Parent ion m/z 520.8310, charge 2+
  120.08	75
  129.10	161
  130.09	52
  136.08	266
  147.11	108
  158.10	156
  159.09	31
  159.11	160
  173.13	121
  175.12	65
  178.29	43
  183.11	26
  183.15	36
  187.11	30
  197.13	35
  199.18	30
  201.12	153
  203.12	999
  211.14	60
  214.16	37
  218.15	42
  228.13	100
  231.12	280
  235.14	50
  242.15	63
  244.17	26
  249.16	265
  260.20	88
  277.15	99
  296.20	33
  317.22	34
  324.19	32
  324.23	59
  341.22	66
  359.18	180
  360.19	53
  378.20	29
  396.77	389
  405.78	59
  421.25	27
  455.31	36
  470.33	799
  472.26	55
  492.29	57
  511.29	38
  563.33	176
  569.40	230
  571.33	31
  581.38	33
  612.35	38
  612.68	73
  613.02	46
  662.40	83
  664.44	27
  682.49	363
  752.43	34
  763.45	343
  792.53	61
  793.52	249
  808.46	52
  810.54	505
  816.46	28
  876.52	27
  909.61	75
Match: MVQLVPLLK
Reliability: very high
Modified residues: none; Precursor error: +1.0 ppm; Matched intensity: 59%; Cleavages seen: 7 of 8; Source protein: Cholesterol side-chain cleavage enzyme, mitochondrial (Cyp11a1, Q9QZ82); Organism: Mus musculus; Neutral mass: 1039.647 Da
Annotated peaks: 147.11 y1; 260.20 y2; 470.33 y4; 569.40 y5; 682.49 y6; 810.54 y7; 405.78 y7^2+; 909.61 y8; 455.31 y8^2+; 231.12 b2; 359.18 b3; 472.26 b4; 571.33 b5; 129.10 y1-H2O; 130.09 y1-NH3; 793.52 y7-NH3; 203.12 a2; 183.15 int(PL-CO); 197.13 int(VP); 211.14 int(PL); 214.16 int(QL-CO); 228.13 int(VQ); 242.15 int(QL); 324.23 int(PLL); 341.22 int(VQL)

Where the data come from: Material from Mus musculus was analysed. Adult mouse testis lysate in nondenaturing buffer; IP with anti-SMG6, anti-SMG7 or rabbit IgG on Dynabeads Protein G; washed; nanoLC (C18, 30 min gradient) Orbitrap MS with HCD data-dependent acquisition. Sample details: material: chromatoid body from testis; genotype: Smg6 germ-cell conditional knockout (Ngn3-Cre); extract: DDX4 immunoprecipitation (chromatoid body isolation). Protease: trypsin. Note that the data were acquired on LTQ Orbitrap Elite with HCD fragmentation.